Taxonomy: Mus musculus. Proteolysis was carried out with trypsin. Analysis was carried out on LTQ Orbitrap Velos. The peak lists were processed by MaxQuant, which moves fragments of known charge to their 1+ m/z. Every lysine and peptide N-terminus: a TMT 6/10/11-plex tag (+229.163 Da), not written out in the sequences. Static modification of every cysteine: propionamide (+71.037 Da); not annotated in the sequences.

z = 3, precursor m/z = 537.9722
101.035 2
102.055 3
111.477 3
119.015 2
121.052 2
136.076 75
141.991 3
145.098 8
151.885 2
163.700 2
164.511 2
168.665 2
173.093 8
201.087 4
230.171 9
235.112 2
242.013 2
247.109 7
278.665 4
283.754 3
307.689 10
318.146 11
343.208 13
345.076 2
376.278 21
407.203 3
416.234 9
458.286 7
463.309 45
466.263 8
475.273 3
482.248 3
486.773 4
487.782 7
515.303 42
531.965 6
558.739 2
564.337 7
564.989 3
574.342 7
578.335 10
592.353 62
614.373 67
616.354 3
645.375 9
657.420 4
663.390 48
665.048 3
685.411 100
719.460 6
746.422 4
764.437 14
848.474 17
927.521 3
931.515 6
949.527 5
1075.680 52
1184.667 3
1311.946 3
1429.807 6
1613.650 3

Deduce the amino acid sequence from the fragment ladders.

Precursor record: m/z 537.9722 | charge 3+ | neutral mass 1610.895 Da.

y series | from C-terminus | start H2O + H+ (19.018):
y1 376.278: +357.260 = K(+229.16)
y2 463.309: +87.031 = S
y3 592.353: +129.044 = E
y4 663.390: +71.037 = A
y5 764.437: +101.047 = T
What remains between the final y ion and the whole peptide (MH+)? 847.47 = unidentified residues

b ladder, read from the N-terminal end, beginning with a proton (1.007):
b? 416.234: +415.227 = a gap that could be W, or A + D, or E + G, after taking off the terminal +229.16
b? 515.303: +99.069 = V
b? 614.373: +99.070 = V
b? 685.411: +71.038 = A
b? 848.474: +163.063 = Y
b? 949.527: +101.053 = T

Together the steps give {415.227}VVAYTAESK, with each open stretch written as its mass.

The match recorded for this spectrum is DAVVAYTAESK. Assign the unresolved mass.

[TMT6plex]-DA weighs 415.227, for the gap of 415.227.
Calculated mass 1610.892 Da; observed 1610.895 Da.

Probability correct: 0.99
Annotation:
- imm. E, 102.06
- imm. Y, 136.08
- internal TA-CO, 145.10
- internal TA, 173.09
- internal AE, 201.09
- whole tag, 230.17
- y1, 376.28
- b2, 416.23
- y2, 463.31
- b3, 515.30
- p-H2O^3, 531.97
- y3-H2O, 574.34
- y3, 592.35
- b4, 614.37
- y4-H2O, 645.38
- a5, 657.42
- y4, 663.39
- b5, 685.41
- y5-H2O, 746.42
- y5, 764.44
- b6, 848.47
- b7-H2O, 931.52
- b7, 949.53